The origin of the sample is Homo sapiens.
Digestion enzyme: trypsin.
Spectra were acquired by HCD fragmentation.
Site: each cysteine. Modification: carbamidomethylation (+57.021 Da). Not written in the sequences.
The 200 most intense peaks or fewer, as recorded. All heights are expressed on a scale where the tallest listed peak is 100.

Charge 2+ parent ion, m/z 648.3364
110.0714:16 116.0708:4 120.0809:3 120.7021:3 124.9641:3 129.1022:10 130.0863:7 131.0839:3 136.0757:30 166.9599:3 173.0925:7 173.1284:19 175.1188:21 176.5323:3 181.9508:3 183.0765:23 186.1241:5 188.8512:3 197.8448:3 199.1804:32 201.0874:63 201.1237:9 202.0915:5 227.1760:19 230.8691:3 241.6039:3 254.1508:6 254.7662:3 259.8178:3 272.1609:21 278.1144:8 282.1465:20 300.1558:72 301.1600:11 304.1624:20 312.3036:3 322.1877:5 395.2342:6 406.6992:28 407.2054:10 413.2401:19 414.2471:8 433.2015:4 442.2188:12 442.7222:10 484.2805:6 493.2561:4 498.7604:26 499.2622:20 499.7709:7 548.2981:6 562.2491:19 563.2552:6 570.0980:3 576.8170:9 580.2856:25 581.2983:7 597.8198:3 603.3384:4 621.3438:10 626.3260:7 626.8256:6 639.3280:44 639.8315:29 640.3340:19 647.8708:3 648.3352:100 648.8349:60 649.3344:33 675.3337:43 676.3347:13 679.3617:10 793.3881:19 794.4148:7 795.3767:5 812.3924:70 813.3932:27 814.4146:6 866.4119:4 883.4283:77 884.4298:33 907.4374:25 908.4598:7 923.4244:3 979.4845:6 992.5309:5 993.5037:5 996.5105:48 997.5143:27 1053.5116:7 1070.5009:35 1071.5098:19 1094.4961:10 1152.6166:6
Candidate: (ac)-TGVLAHLEEER (near certain)
Modifications: acetylation on the N-terminus
Chemical formula: C55H90N16O20
Monoisotopic mass: 1294.6517 Da
Mass error: +5.0 ppm
Protein match: Myosin-11 (MYH11, P35749)
Stretches of unproven order: T1-G2
Peaks accounted for: p 2+ = 648.3352 | y7 = 883.4283 | b3 = 300.1558 | y6 = 812.3924 | b2 = 201.0874 | p 2+ 13C = 648.8349 | y8 = 996.5105 | p-H2O 2+ = 639.3280 | y5 = 675.3337 | y7 13C = 884.4298 | p 2+ 13C2 = 649.3344 | p-H2O 2+ 13C = 639.8315 | y6 2+ = 406.6992 | y8 13C = 997.5143 | y6 13C = 813.3932 | y8 2+ = 498.7604 | b2-H2O = 183.0765 | a3 = 272.1609 | y1 = 175.1188 | y2 = 304.1624 | b3-H2O = 282.1465 | y8 2+ 13C = 499.2622 | p-H2O 2+ 13C2 = 640.3340 | b4 = 413.2401 | y4 = 562.2491 | imm(H) = 110.0714 | y5 13C = 676.3347 | y7 2+ = 442.2188 | b3 13C = 301.1600 | y7 2+ 13C = 442.7222 | b6 = 621.3438 | b4 13C = 414.2471 | a2 = 173.0925 | y9 2+ = 548.2981 | y8-NH3 = 979.4845 | y4 13C = 563.2552 | b5 = 484.2805 | b4-H2O = 395.2342 | int LAH = 322.1877 | b2 13C = 202.0915 | y3 = 433.2015 | a1 = 116.0708